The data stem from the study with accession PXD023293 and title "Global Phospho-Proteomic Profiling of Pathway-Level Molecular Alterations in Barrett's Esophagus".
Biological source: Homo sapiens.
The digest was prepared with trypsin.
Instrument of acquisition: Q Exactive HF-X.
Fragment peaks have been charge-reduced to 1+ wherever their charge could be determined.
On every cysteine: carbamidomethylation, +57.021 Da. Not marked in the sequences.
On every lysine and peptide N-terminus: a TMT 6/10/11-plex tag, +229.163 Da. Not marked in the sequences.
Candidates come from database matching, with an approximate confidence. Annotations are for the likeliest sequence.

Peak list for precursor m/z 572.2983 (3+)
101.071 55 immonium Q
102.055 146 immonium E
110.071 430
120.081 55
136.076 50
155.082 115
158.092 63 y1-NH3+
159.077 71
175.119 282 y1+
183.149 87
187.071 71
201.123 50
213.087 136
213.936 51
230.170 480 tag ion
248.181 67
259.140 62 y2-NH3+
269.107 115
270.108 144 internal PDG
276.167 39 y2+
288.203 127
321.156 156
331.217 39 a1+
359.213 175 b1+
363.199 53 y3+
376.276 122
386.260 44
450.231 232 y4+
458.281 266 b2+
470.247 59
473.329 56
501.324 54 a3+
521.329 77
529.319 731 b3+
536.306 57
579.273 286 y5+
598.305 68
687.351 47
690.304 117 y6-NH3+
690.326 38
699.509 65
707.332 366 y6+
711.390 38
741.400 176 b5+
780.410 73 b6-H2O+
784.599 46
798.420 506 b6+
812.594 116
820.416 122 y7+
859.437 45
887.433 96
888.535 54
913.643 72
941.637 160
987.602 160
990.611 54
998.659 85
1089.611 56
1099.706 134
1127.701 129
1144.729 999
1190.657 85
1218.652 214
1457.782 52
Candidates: {"EVAPDGPLQESSTR": 0.99}
Modified residues: only the fixed ones
Formula: C69[13C]4H120N19[15N]O27
Monoisotopic mass: 1713.8736 Da
Explained intensity: 48%
Backbone bonds with an ion: 12 of 13
Protein: FK506-binding protein 15 (FKBP15, Q5T1M5)
Residues: 1082-1095
Organism: Homo sapiens
Measured neutral mass: 1713.873 Da
Residues the ladder does not order: P4-D5